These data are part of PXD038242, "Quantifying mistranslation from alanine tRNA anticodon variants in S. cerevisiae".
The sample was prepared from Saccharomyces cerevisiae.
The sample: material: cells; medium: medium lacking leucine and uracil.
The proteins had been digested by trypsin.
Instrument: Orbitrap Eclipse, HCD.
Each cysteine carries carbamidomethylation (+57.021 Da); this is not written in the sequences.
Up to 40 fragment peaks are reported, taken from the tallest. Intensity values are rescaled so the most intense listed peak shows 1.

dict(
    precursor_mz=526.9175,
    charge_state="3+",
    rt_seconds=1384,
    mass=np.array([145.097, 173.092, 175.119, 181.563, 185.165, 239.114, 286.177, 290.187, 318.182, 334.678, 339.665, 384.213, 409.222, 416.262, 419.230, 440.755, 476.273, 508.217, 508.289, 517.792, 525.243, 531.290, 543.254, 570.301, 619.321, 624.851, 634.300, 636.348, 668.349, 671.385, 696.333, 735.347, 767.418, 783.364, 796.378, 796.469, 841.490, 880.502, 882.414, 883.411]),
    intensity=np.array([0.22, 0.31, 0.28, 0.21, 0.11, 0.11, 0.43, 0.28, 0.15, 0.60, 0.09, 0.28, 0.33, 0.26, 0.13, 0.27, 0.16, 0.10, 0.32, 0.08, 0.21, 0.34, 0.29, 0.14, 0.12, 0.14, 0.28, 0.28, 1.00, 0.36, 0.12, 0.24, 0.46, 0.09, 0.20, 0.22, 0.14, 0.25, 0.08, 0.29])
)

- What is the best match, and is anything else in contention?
  1. HTEGTK[Acetyl]SCQVSFR (99%)

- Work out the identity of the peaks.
  y3 409.22
y4 508.29
y7 883.41
y1 175.12
y5 636.35
y6 796.38
y5-NH3 619.32
b6 696.33
b2 239.11
b5-H2O 508.22
b6-H2O^2 339.67
b7 783.36